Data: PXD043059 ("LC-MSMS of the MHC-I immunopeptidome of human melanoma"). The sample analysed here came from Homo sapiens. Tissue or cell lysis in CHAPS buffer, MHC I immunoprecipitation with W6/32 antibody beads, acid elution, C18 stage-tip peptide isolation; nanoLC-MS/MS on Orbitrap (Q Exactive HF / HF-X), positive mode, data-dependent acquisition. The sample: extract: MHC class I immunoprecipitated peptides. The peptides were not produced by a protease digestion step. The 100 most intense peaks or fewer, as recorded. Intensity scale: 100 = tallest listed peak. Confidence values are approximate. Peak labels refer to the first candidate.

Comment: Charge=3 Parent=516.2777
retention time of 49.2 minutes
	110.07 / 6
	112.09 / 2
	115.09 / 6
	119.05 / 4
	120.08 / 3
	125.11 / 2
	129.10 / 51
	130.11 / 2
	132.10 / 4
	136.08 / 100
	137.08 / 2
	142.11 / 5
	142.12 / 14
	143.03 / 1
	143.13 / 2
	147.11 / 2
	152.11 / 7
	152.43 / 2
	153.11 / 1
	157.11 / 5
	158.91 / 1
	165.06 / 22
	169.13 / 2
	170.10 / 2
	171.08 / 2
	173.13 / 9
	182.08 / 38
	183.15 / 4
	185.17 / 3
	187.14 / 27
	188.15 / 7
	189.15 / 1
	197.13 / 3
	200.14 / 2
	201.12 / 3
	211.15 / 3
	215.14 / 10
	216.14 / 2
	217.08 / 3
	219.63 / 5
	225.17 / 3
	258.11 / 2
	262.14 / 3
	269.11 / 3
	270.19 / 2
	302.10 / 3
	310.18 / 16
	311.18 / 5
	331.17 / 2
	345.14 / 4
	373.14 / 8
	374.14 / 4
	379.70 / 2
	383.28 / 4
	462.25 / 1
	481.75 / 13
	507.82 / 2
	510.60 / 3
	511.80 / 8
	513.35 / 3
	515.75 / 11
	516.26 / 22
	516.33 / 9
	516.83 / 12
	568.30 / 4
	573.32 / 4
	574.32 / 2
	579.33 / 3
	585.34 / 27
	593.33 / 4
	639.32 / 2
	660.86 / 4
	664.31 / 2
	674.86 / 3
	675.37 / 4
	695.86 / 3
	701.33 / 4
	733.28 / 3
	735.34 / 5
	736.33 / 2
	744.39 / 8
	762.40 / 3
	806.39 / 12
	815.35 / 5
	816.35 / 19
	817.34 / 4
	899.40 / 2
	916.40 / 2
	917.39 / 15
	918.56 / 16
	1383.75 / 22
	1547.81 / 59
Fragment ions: {"112.09": "immonium R-NH3", "136.08": "immonium Y", "137.08": "immonium Y+i", "182.08": "y1", "270.19": "b2", "345.14": "y2", "383.28": "b3", "481.75": "y7²⁺", "510.60": "precursor-NH3³⁺", "511.80": "b9-NH3²⁺", "568.30": "b5-NH3", "585.34": "b5", "593.33": "b10-NH3²⁺", "639.32": "y10²⁺", "664.31": "y4", "674.86": "b11-NH3²⁺", "695.86": "y11²⁺", "735.34": "y5", "806.39": "y6"}
Peptide: RLISDRAARYYY
Confidence: 99%
PTMs: none | Chemical formula: C70H107N21O19 | Precursor mass error: +3.9 ppm | Matched intensity: 32% | Bond coverage: 9 of 11 | From protein: FERM domain-containing protein 6 (FRMD6, Q96NE9) | Location: 121-132 | Taxon: Homo sapiens | Residues whose order the peaks leave open: S4-D5, R9-Y10